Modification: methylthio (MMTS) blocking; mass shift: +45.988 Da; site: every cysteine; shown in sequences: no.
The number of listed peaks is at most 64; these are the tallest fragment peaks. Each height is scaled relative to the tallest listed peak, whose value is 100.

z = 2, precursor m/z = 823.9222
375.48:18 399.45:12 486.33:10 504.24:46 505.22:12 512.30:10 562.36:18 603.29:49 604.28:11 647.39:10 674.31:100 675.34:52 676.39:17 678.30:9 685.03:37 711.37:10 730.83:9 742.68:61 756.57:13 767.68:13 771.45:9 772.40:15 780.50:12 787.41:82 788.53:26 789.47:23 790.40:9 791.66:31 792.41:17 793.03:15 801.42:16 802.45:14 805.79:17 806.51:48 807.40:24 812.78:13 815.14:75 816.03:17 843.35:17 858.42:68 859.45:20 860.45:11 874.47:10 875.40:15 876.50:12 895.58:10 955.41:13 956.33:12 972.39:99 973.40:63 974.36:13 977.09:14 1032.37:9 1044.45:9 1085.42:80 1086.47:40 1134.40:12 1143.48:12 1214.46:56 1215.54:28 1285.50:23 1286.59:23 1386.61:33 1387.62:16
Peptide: YPTAELNALAVEAER 99%
Modified residues: none
Elemental formula: C72H115N19O25
Cleavages seen: 11 of 14
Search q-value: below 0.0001
Order not shown by the fragments: E12-R15
What each peak is: 504.24 = y4, 603.29 = y5, 674.31 = y6, 787.41 = y7, 858.42 = y8, 972.39 = y9, 1085.42 = y10, 1214.46 = y11, 1285.50 = y12, 1386.61 = y13, 742.68 = y14^2, 562.36 = b5, 1044.45 = b10, 1143.48 = b11, 771.45 = b7-H2O, 772.40 = b7-NH3, 843.35 = b8-NH3, 647.39 = a6, 955.41 = b9-H2O or y9-NH3, 815.14 = prec-H2O^2, 505.22 = y4 isotope, 604.28 = y5 isotope, 788.53 = y7 isotope, 859.45 = y8 isotope, 1086.47 = y10 isotope, 1215.54 = y11 isotope, 1286.59 = y12 isotope, 1387.62 = y13 isotope

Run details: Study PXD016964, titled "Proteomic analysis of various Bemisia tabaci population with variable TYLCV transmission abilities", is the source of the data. organism=Bemisia tabaci. Recorded for this sample: material: whole adult insects; medium: cotton seedlings. Protease used: trypsin. Note that the instrument was LTQ Orbitrap Velos. Fragments were measured at unit resolution, so match them within 0.5 m/z.